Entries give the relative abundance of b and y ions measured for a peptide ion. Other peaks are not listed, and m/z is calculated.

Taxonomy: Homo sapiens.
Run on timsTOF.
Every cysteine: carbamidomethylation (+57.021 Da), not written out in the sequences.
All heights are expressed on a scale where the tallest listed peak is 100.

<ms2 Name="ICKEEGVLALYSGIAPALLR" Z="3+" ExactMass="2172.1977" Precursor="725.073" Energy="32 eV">
<productMz>465.242 472.324 500.760 569.377 638.834 640.414 682.350 710.861 753.498 810.520 816.392 897.552 1000.513 1060.615 1113.597</productMz>
<rel>100.0 51.5 82.8 100.0 70.7 78.8 81.8 25.2 67.7 73.7 44.4 70.7 53.5 33.3 88.9</rel>
<assignment>"b8++" "y4" "b9++" "y5" "b11++" "y6" "b12++" "b13++" "y7" "y8" "b7" "y9" "b9" "y10" "b10"</assignment>
</ms2>

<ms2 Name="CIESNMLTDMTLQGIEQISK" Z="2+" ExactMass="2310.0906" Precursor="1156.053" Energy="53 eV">
<productMz>403.165 475.287 490.197 604.240 604.330 717.414 735.280 774.436 848.364 902.494 1015.578 1116.626 1247.666 1362.693 1463.741</productMz>
<rel>32.0 86.6 100.0 54.6 83.5 82.5 88.7 67.0 20.6 95.9 49.5 48.5 50.5 57.7 49.5</rel>
<assignment>"b3" "y4" "b4" "b5" "y5" "y6" "b6" "y7" "b7" "y8" "y9" "y10" "y11" "y12" "y13"</assignment>
</ms2>

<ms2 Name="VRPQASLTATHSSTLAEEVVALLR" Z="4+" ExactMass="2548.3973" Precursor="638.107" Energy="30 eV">
<productMz>401.287 464.777 571.393 581.820 670.461 752.441 775.918 811.436 990.013</productMz>
<rel>100.0 65.7 50.7 38.6 59.3 39.3 66.4 80.7 56.4</rel>
<assignment>"y3" "y8++" "y5" "b11++" "y6" "b7" "b15++" "b16++" "b19++"</assignment>
</ms2>

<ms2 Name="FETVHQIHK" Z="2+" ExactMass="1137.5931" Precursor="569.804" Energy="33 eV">
<productMz>277.118 284.172 378.166 397.256 525.314 614.293 662.373 742.352 761.442 855.436 862.489 991.532 992.495</productMz>
<rel>24.5 53.2 43.5 38.4 65.8 38.4 78.5 36.3 100.0 45.1 51.1 14.3 36.3</rel>
<assignment>"b2" "y2" "b3" "y3" "y4" "b5" "y5" "b6" "y6" "b7" "y7" "y8" "b8"</assignment>
</ms2>

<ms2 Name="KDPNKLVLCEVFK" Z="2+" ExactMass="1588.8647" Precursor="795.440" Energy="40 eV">
<productMz>294.181 393.250 522.292 583.320 682.323 696.404 795.407 795.472 894.475 908.556 1007.559 1068.587 1135.654 1346.750</productMz>
<rel>78.7 36.1 68.8 41.8 44.3 45.9 51.7 100.0 22.9 18.8 83.6 54.1 39.4 50.0</rel>
<assignment>"y2" "y3" "y4" "b5" "y5" "b6" "y6" "b7" "y7" "b8" "y8" "b9" "y9" "y11"</assignment>
</ms2>

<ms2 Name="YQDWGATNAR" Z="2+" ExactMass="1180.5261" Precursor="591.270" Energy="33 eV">
<productMz>292.129 360.199 407.156 461.247 532.284 589.305 650.257 775.385 890.411 1018.470</productMz>
<rel>82.2 50.6 27.6 44.7 46.7 57.2 89.5 67.1 100.0 38.2</rel>
<assignment>"b2" "y3" "b3" "y4" "y5" "y6" "b5" "y7" "y8" "y9"</assignment>
</ms2>

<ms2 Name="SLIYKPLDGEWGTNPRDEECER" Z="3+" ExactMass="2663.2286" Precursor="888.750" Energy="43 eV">
<productMz>201.123 314.207 477.271 593.235 605.366 702.419 722.277 774.828 836.422 867.860 925.374 930.529 1030.442 1094.490 1176.021 1232.563</productMz>
<rel>63.2 56.0 52.0 18.4 29.6 37.6 58.4 55.2 63.2 47.2 64.0 7.2 100.0 68.0 30.4 52.8</rel>
<assignment>"b2" "b3" "b4" "y4" "b5" "b6" "y5" "y12++" "b15++" "y14++" "y15++" "b8" "y17++" "y18++" "y19++" "y20++"</assignment>
</ms2>

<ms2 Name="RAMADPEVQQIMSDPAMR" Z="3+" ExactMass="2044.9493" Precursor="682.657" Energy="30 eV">
<productMz>321.655 386.176 435.711 474.249 499.740 545.250 563.769 589.276 620.311 638.313 676.308 685.831 771.345 807.349 870.414 920.433 998.472 1048.491 1126.531 1176.550 1239.615</productMz>
<rel>48.1 33.7 53.5 52.9 32.1 58.8 55.6 41.2 35.3 45.5 62.0 35.8 34.8 100.0 77.0 25.1 55.6 27.8 21.4 32.6 18.2</rel>
<assignment>"b6++" "b7++" "b8++" "y4" "b9++" "b5" "b10++" "y5" "b11++" "y11++" "y6" "b12++" "b7" "y7" "b8" "y8" "b9" "y9" "b10" "y10" "b11"</assignment>
</ms2>

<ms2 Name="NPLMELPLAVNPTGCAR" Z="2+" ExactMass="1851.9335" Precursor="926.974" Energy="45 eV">
<productMz>325.187 406.187 456.228 585.270 698.354 775.352 874.420 945.457 1155.594 1397.721</productMz>
<rel>77.6 65.4 67.3 100.0 45.8 46.7 55.1 18.7 58.0 47.7</rel>
<assignment>"b3" "y3" "b4" "b5" "b6" "y7" "y8" "y9" "y11" "y13"</assignment>
</ms2>

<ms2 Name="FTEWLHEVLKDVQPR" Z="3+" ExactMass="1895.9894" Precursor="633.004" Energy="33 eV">
<productMz>428.256 477.790 499.299 578.295 610.841 614.326 667.383 742.421 814.388 824.944 855.505 875.468 943.431 954.573 1083.616</productMz>
<rel>36.2 44.6 33.3 11.9 100.0 33.9 40.1 41.2 12.4 48.6 29.4 34.5 31.6 24.3 26.6</rel>
<assignment>"y7++" "y8++" "y4" "b9++" "y10++" "y5" "y11++" "y6" "b6" "y13++" "y7" "y14++" "b7" "y8" "y9"</assignment>
</ms2>